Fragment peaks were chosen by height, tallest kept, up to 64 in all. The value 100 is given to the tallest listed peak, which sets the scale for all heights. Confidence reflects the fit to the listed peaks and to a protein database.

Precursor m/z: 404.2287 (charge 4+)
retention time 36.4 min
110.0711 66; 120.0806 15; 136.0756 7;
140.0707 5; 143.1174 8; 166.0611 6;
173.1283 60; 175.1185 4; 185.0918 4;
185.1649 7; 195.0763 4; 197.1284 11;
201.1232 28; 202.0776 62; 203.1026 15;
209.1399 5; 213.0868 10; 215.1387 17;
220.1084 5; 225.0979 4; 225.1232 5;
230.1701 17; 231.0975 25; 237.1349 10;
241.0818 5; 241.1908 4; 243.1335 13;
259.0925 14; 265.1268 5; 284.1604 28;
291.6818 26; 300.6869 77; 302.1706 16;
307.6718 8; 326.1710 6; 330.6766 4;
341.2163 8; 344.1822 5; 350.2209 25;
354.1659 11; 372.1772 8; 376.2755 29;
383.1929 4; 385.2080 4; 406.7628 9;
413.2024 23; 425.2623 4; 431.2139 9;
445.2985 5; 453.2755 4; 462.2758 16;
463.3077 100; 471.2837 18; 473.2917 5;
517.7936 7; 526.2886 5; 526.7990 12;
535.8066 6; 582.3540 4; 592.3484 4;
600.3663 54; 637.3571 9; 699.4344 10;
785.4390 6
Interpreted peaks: 376.2755 y1 +K(+229.16); 463.3077 y2 +S; 600.3663 y3 +H; 300.6869 y3^2; 699.4344 y4 +V; 350.2209 y4^2; 406.7628 y5^2 +L; 471.2837 y6^2 +E; 535.8066 y7^2 +E; 592.3484 y8^2 +L; 201.1232 b2 +SL; 302.1706 b3 +T; 431.2139 b4 +E; 445.2985 y2-18; 582.3540 y3-18; 291.6818 y3-18^2; 341.2163 y4-18^2; 462.2758 y6-18^2; 526.7990 y7-18^2; 284.1604 b3-18; 413.2024 b4-18; 526.2886 b5-18; 173.1283 a2; 197.1284 int(LT-18); 203.1026 int(TE-28); 209.1399 int(VH-28); 213.0868 int(TE-18); 215.1387 int(LT); 225.0979 int(HS); 225.1232 int(EL-18); 231.0975 int(TE); 237.1349 int(VH); 241.0818 int(EE-18); 243.1335 int(EL); 259.0925 int(EE); 326.1710 int(LTE-18); 344.1822 int(LTE); 354.1659 int(ELE-18); 372.1772 int(ELE); 110.0711 imm H; 230.1701 cleaved tag
Proposed peptide: SLTELEELVHSK(+229.16) (99%)
Calculated mass: 1612.8875 Da | Explained intensity: 81% | Backbone bonds with an ion: 10 of 11 | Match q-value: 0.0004 | Neutral mass: 1612.886 Da

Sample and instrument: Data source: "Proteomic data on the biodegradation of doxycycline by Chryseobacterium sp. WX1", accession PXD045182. The sample was sourced from Chryseobacterium sp. P567. Sample conditions: strain: WX1; material: cells; time: 24 h; medium: doxycycline degradation medium. Digestion protease: trypsin. Acquired on Orbitrap Exploris 480 with HCD.